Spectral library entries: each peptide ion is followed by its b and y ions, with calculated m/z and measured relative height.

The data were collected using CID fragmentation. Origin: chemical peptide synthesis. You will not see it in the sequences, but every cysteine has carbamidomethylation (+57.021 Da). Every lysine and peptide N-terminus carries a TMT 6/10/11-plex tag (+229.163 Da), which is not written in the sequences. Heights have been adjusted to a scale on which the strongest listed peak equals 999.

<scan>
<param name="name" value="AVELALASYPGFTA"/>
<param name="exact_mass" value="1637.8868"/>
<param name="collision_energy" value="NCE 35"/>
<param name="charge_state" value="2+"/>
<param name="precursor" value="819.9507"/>
<Mz>301.207 400.276 492.245 529.318 642.402 655.309 713.440 742.341 826.524 897.561 926.462 984.593 997.499 1110.583 1147.656 1301.730 1338.694</Mz>
<intensity>32 11 999 32 63 305 189 168 126 315 63 347 11 11 463 21 42</intensity>
<ion>"b1" "b2" "y5" "b3" "b4" "y6" "b5" "y7" "b6" "b7" "y9" "b8" "y10" "y11" "b9" "b11" "y13"</ion>
</scan>

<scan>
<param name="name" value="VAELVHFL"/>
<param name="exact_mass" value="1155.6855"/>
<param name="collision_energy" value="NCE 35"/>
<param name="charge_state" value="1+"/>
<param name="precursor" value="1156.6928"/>
<Mz>329.239 400.276 416.229 529.318 628.382 642.402 741.471 757.424 828.461 878.530 1025.598</Mz>
<intensity>10 40 20 330 10 559 999 20 70 799 949</intensity>
<ion>"b1" "b2" "y3" "b3" "y5" "b4" "b5" "y6" "y7" "b6" "b7"</ion>
</scan>

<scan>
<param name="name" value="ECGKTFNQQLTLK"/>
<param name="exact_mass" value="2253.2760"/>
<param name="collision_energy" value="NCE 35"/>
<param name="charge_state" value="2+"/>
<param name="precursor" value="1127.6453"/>
<Mz>359.213 376.276 489.360 519.243 576.265 590.407 591.323 648.345 703.492 712.374 776.403 831.550 832.945 840.016 868.527 883.469 933.523 940.011 948.542 959.609 1034.570 1073.652 1181.639 1220.720 1295.682 1321.768 1423.740 1551.799 1664.883 1679.026 1736.047 1765.931 1879.015 1896.078</Mz>
<intensity>50 430 300 60 40 450 100 60 290 140 569 210 420 70 140 430 390 330 999 220 240 340 200 240 360 370 280 410 360 30 90 210 290 130</intensity>
<ion>"b1" "y1" "y2" "b2" "b3" "y3" "b6++" "b7++" "y4" "b8++" "b9++" "y5" "b10++" "y10++" "y11++" "b11++" "b4" "b12++" "y12++" "y6" "b5" "y7" "b6" "y8" "b7" "y9" "b8" "b9" "b10" "y10" "y11" "b11" "b12" "y12"</ion>
</scan>

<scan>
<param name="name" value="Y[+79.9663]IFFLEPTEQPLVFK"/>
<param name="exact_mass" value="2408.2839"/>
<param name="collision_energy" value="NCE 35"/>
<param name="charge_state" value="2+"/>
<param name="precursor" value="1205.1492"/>
<Mz>376.276 473.200 523.344 545.329 586.284 622.413 644.379 708.900 733.352 735.497 765.442 832.549 880.421 912.511 960.608 969.053 993.505 1089.651 1122.547 1190.698 1219.600 1287.751 1320.648 1416.794 1449.690 1529.878 1577.749 1674.802 1676.946 1787.886 1824.015 1886.954 1937.099</Mz>
<intensity>360 170 200 40 120 90 40 70 150 40 40 360 290 40 250 130 390 120 839 40 50 999 60 220 110 200 160 40 160 20 70 100 20</intensity>
<ion>"y1" "b1" "y2" "y7++" "b2" "y3" "y9++" "y10++" "b3" "y4" "y11++" "y5" "b4" "y13++" "y6" "y14++" "b5" "y7" "b6" "y8" "b7" "y9" "b8" "y10" "b9" "y11" "b10" "b11" "y12" "b12" "y13" "b13" "y14"</ion>
</scan>

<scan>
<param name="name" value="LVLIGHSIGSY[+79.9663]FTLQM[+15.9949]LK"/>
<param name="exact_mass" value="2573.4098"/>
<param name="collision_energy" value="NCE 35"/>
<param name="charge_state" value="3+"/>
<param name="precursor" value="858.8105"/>
<Mz>318.701 343.254 376.276 382.731 431.789 439.273 442.323 475.305 489.360 531.847 555.407 560.358 563.331 603.874 636.395 668.491 684.845 725.512 728.361 756.872 764.454 798.923 813.414 849.447 862.571 877.538 905.989 925.460 949.603 953.970 970.018 978.586 1010.512 1043.536 1062.687 1067.054 1100.078 1116.589 1119.709 1125.654 1206.741 1368.684 1449.770 1455.716 1512.737 1596.839 1625.821 1697.886 1712.853 1810.971</Mz>
<intensity>10 130 889 30 130 30 150 400 519 120 260 390 80 200 450 330 120 849 310 120 729 280 559 539 120 380 260 70 250 100 999 420 90 779 300 70 380 110 120 350 80 70 50 70 250 20 30 10 10 30</intensity>
<ion>"y3++" "b1" "y1" "y4++" "b6++" "y5++" "b2" "b7++" "y2" "b8++" "b3" "b9++" "y7++" "b10++" "y3" "b4" "y8++" "b5" "y9++" "y10++" "y4" "b12++" "y11++" "b13++" "b6" "y5" "b14++" "y13++" "b7" "y14++" "b15++" "y6" "y15++" "b16++" "b8" "y16++" "b17++" "y17++" "b9" "y7" "b10" "y8" "b11" "y9" "y10" "b12" "y11" "b13" "y12" "b14"</ion>
</scan>

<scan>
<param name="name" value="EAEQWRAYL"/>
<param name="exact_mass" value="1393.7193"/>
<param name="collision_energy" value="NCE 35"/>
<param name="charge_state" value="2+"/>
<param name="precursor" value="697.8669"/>
<Mz>295.165 359.213 430.250 515.269 518.764 522.303 550.788 559.292 632.320 687.351 708.383 836.441 873.430 965.484 1029.531 1036.521 1100.569 1263.632</Mz>
<intensity>50 300 180 889 20 100 340 729 999 509 140 529 220 180 10 529 10 10</intensity>
<ion>"y2" "b1" "b2" "b6++" "y8++" "y4" "b7++" "b3" "b8++" "b4" "y5" "y6" "b5" "y7" "b6" "y8" "b7" "b8"</ion>
</scan>

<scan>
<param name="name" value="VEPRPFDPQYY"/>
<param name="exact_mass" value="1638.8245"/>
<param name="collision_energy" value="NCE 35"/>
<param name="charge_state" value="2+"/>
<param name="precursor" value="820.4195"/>
<Mz>329.239 345.145 458.281 535.795 570.256 584.322 648.351 656.304 711.435 729.883 929.404 955.556 1070.583 1182.558 1295.695 1311.600</Mz>
<intensity>50 20 290 999 250 10 100 20 30 539 30 10 709 210 30 30</intensity>
<ion>"b1" "y2" "b2" "b7++" "y4" "b8++" "b9++" "y10++" "b4" "b10++" "y7" "b6" "b7" "y9" "b9" "y10"</ion>
</scan>

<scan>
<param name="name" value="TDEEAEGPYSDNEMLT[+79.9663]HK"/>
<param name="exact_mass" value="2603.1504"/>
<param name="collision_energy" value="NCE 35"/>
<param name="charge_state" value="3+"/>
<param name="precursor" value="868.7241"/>
<Mz>257.171 331.218 347.678 376.276 404.220 446.245 469.740 513.335 534.262 575.287 591.283 648.796 692.312 694.349 704.330 773.844 775.367 807.433 822.371 850.881 904.410 915.403 938.473 950.921 961.431 1015.442 1058.484 1067.516 1079.964 1114.948 1137.477 1181.559 1221.547 1296.586 1308.579 1383.618 1423.606 1537.649 1546.681 1666.692 1797.732 1910.816</Mz>
<intensity>80 80 20 589 30 290 200 440 140 180 549 100 280 210 440 370 739 220 330 549 999 50 150 160 589 80 40 50 100 150 80 40 370 20 130 50 390 60 20 100 50 30</intensity>
<ion>"y2++" "b1" "y3++" "y1" "y4++" "b2" "y5++" "y2" "y6++" "b3" "y7++" "y8++" "y9++" "y3" "b4" "y10++" "b5" "y4" "y11++" "y12++" "b6" "y13++" "y5" "y14++" "b7" "y15++" "b8" "y6" "y16++" "b17++" "y17++" "y7" "b9" "y8" "b10" "y9" "b11" "b12" "y10" "b13" "b14" "b15"</ion>
</scan>

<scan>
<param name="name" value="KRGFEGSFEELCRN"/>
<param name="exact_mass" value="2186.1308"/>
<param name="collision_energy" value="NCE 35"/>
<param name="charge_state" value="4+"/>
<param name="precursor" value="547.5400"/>
<Mz>225.100 248.515 281.642 289.162 294.218 359.559 378.566 407.577 410.685 449.193 456.599 474.313 484.219 499.614 527.735 534.244 538.834 562.277 567.345 580.322 587.428 610.861 633.666 684.395 685.700 691.319 743.529 748.917 813.438 820.362 869.980</Mz>
<intensity>10 20 20 40 20 40 20 60 10 250 250 10 20 999 70 70 170 180 20 150 10 230 30 270 130 170 60 260 340 60 40</intensity>
<ion>"y3++" "b2+++" "y4++" "y2" "b1++" "b5+++" "b6+++" "b7+++" "y6++" "y3" "b8+++" "b4++" "y7++" "b9+++" "y8++" "y13+++" "b5++" "y4" "b6++" "b11+++" "b1" "b7++" "b12+++" "b8++" "b13+++" "y5" "b2" "b9++" "b10++" "y6" "b11++"</ion>
</scan>

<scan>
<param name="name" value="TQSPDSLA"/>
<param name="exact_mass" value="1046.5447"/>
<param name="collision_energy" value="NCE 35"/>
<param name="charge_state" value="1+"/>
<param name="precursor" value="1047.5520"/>
<Mz>331.218 459.276 502.251 546.308 717.341 758.388 845.420 958.504</Mz>
<intensity>30 130 30 280 10 999 280 509</intensity>
<ion>"b1" "b2" "y5" "b3" "y7" "b5" "b6" "b7"</ion>
</scan>